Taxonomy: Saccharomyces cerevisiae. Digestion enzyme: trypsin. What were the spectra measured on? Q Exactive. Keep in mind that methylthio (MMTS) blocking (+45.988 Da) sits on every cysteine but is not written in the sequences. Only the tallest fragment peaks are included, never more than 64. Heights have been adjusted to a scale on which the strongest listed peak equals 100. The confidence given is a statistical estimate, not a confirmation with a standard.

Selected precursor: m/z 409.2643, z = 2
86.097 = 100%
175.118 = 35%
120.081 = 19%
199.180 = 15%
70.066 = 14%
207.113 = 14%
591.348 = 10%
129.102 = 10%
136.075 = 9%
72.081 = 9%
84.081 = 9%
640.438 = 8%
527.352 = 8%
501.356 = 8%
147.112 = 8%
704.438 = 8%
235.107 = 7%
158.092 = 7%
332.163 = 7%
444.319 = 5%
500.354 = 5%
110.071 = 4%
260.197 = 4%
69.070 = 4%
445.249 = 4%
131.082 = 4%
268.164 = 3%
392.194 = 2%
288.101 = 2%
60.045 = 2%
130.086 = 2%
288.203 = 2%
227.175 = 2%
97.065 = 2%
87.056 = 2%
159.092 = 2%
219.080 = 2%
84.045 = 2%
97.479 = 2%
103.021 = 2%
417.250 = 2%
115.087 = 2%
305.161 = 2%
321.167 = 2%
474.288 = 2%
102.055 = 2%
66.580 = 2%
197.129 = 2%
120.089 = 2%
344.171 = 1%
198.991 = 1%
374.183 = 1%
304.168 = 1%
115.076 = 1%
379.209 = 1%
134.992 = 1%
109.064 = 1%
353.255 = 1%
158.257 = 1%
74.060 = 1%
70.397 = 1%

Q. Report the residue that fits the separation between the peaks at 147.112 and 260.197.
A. Delta = 113.085; match: leucine or isoleucine (L/I) (residue mass 113.084).

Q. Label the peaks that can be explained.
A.
84.081  Imm-K-NH3
86.097  Imm-L/I
129.102  y1-H2O
130.086  y1-NH3
147.112  y1
199.180  a2
219.080  int. M(+15.99)A
227.175  b2
260.197  y2
332.163  int. LM(+15.99)A
417.250  a4
444.319  y4
445.249  b4
527.352  y5-CH4SO
591.348  y5
640.438  y6-CH4SO
704.438  y6

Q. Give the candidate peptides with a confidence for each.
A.
1. ILM(+15.99)ALLK (prob. 0.99)